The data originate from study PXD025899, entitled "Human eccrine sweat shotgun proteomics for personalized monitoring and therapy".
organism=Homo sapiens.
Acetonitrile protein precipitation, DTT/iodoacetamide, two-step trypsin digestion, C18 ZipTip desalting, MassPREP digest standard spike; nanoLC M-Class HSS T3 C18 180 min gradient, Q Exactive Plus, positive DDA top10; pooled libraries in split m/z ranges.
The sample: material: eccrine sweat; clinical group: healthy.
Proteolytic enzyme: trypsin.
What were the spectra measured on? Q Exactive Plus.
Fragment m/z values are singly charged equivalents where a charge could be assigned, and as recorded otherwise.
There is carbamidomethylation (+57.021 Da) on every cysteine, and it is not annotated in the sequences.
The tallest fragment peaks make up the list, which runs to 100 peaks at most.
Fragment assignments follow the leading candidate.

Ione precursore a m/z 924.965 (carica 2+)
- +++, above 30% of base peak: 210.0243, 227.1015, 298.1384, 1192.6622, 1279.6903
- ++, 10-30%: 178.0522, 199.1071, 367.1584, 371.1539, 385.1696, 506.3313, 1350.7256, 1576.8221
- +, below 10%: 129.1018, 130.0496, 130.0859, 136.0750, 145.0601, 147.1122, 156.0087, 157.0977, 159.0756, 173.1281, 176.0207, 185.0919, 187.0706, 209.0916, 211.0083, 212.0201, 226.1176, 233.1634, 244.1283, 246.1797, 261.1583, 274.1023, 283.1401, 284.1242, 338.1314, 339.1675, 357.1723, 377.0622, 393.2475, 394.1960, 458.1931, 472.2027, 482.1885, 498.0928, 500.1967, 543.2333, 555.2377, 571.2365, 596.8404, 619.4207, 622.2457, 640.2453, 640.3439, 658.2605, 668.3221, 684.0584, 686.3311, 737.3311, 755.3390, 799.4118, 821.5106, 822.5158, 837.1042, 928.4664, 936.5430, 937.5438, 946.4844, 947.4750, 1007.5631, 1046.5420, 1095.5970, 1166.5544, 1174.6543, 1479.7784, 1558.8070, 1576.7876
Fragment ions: y1-H2O (129.1018), y1-NH3 (130.0859), b2 (145.0601), y1 (147.1122), y2 (246.1797), b3 (274.1023), b4 (371.1539), y3 (393.2475), a5 (472.2027), b5-H2O (482.1885), b5 (500.1967), y4 (506.3313), b6 (571.2365), y5 (619.4207), b7 (658.2605), y7 (821.5106), y8 (936.5430), y9 (1007.5631), y15-NH3 (1558.8070)
Proposed sequence: SGEPEASPSADTTILFVK
ID confidence: firm, 99%
PTMs: none; Molecular formula: C81H129N19O30; Monoisotopic mass: 1847.9153 Da; Backbone bonds with an ion: 14 of 17; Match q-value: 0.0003; Protein: Translocon-associated protein subunit alpha (SSR1, P43307); Taxon: Homo sapiens; Termini: one end was not made by the enzyme